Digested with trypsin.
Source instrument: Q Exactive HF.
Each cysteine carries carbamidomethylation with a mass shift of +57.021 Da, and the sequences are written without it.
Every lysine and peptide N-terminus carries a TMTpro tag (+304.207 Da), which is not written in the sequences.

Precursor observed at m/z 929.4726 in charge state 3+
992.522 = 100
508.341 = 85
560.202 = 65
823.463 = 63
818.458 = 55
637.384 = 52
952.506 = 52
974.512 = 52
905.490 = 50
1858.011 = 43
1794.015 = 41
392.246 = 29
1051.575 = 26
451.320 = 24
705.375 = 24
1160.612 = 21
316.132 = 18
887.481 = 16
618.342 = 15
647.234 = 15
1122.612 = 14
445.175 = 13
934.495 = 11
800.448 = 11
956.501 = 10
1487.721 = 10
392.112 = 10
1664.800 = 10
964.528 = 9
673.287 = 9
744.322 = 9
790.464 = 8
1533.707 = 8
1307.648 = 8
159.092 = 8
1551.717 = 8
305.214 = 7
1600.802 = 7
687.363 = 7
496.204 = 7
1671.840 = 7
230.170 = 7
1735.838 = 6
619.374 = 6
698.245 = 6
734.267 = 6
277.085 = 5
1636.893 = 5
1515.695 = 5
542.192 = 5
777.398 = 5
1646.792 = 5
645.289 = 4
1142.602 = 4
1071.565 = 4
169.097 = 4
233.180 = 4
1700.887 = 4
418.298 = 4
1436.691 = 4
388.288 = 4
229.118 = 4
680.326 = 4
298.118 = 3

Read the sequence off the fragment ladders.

A precursor at m/z 929.4726 with charge 3+ means a neutral mass of 2785.396 Da.

From the C-terminus, the y series, with water plus one proton (19.018) as its origin:
y1 451.320: +432.302 = K(+304.21)
y2 508.341: +57.021 = G
y3 637.384: +129.043 = E
y4 823.463: +186.079 = W
y5 952.506: +129.043 = E
y6 1051.575: +99.069 = V
y7 1122.612: +71.037 = A
From the last y ion up to MH+: 1663.79 = a stretch that the mass alone does not identify

The b-ion series, read from the N-terminus, with a start of 1.007 (one proton):
b1 392.246: +391.239 = S with the terminal +304.21
b3 618.342: +226.096 = maybe E + P; order not shown
b4 705.375: +87.033 = S
b5 818.458: +113.083 = L/I
b6 905.490: +87.032 = S
b7 992.522: +87.032 = S
b9 1160.612: +168.090 = maybe A + P; order not shown
b10 1307.648: +147.036 = M(+15.99)
b11 1436.691: +129.043 = E
b12 1551.717: +115.026 = D
b13 1664.800: +113.083 = L/I
b14 1735.838: +71.038 = A

Result: S[226.096 Da]SLSS[168.090 Da]M(ox)EDLAVEWEGK, incomplete where a mass is shown. Read L as L or I.

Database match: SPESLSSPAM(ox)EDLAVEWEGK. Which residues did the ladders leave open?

The gap of 226.096 is PE, calculated 226.095.
The gap of 168.090 is PA, calculated 168.090.
Total: 2785.398 Da calculated, 2785.396 Da from the precursor.

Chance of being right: 0.99
Labelled peaks: 159.09 (imm(W)), 169.10 (int(PA)), 229.12 (int(DL)), 277.09 (int(M(ox)E)), 298.12 (int(EW-H2O)), 305.21 (cleaved tag), 316.13 (int(EW)), 392.11 (int(M(ox)ED)), 392.25 (b1), 445.18 (int(EWE)), 451.32 (y1), 508.34 (y2), 560.20 (int(PAM(ox)ED)), 618.34 (b3), 619.37 (y3-H2O), 637.38 (y3), 673.29 (int(PAM(ox)EDL)), 687.36 (b4-H2O), 705.38 (b4), 790.46 (a5), 800.45 (b5-H2O), 818.46 (b5), 823.46 (y4), 887.48 (b6-H2O), 905.49 (b6), 934.50 (y5-H2O), 952.51 (y5), 964.53 (a7), 974.51 (b7-H2O), 992.52 (b7), 1051.58 (y6), 1071.57 (b8-H2O), 1122.61 (y7), 1142.60 (b9-H2O), 1160.61 (b9), 1307.65 (b10), 1436.69 (b11), 1487.72 (b12-CH4SO), 1533.71 (b12-H2O), 1551.72 (b12), 1600.80 (b13-CH4SO), 1646.79 (b13-H2O), 1664.80 (b13), 1671.84 (b14-CH4SO), 1735.84 (b14)